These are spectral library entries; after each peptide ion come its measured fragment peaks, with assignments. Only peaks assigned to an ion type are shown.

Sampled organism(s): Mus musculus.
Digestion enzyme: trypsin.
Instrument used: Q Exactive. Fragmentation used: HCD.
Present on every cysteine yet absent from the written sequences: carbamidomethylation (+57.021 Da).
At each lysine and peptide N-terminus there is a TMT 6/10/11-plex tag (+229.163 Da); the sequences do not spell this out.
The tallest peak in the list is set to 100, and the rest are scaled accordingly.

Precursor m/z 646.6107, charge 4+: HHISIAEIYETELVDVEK
102.056  14 "immonium E"
110.072  5 "immonium H"
136.076  25 "immonium Y"
185.165  5 "int LV-CO"
187.108  15 "int VD-CO"
201.087  5 "int AE"
201.124  4 "int IS"
213.087  9 "int ET-H2O"
213.160  3 "int LV"
215.103  6 "int VD"
230.170  21 "cleaved tag"
231.098  7 "int ET"
252.648  7 "b2++"
265.119  3 "int YE-CO"
293.113  4 "int YE"
309.190  8 "b3++"
314.171  5 "int IAE"
328.187  3 "int LVD"
343.701  16 "b4-H2O++"
352.706  16 "b4++"
367.230  8 "b1+"
376.276  45 "y1+"
400.243  14 "b5-H2O++"
409.248  8 "b5++"
444.767  29 "b6++"
487.308  9 "y2-H2O+"
500.285  3 "b7-H2O++"
504.288  13 "b2+"
505.320  57 "y2+"
509.288  100 "b7++"
565.830  34 "b8++"
604.387  20 "y3+"
617.372  11 "b3+"
704.404  5 "b4+"
711.884  6 "b10++"
719.414  24 "y4+"
753.401  8 "b11-H2O++"
799.478  3 "b5-H2O+"
817.490  4 "b5+"
818.486  5 "y5+"
888.523  4 "b6+"
1017.570  10 "b7+"
1130.652  4 "b8+"
Chance of being right: 99%

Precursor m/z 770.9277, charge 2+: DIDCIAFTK
120.081  7 "immonium F"
230.170  89 "cleaved tag"
246.127  3 "int CI-CO"
274.122  2 "int CI"
276.065  3 "int DC"
345.160  3 "int CIA"
345.197  100 "b1+"
376.276  46 "y1+"
389.149  5 "int IDC"
430.287  19 "a2+"
458.281  19 "b2+"
477.324  41 "y2+"
573.308  97 "b3+"
624.391  33 "y3+"
695.429  37 "y4+"
705.344  15 "a4+"
733.339  43 "b4+"
761.920  4 "precursor-H2O++"
808.513  9 "y5+"
818.428  13 "a5+"
846.423  24 "b5+"
889.464  3 "a6+"
917.460  31 "b6+"
951.525  3 "y6-NH3+"
968.544  22 "y6+"
1036.529  5 "a7+"
1064.529  10 "b7+"
1083.570  8 "y7+"
1196.656  4 "y8+"
Chance of being right: 99%

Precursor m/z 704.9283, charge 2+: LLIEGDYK
102.056  5 "immonium E"
136.076  3 "immonium Y"
230.171  100 "cleaved tag"
315.260  21 "a1+"
343.255  41 "b1+"
376.276  23 "y1+"
428.344  5 "a2+"
456.339  35 "b2+"
539.340  38 "y2+"
541.428  3 "a3+"
569.423  11 "b3+"
654.367  2 "y3+"
670.468  3 "a4+"
698.466  7 "b4+"
711.389  8 "y4+"
822.420  2 "y5-H2O+"
840.433  6 "y5+"
870.515  11 "b6+"
953.518  8 "y6+"
1066.600  4 "y7+"
1067.608  5 "y7+ 13C"
Chance of being right: 99%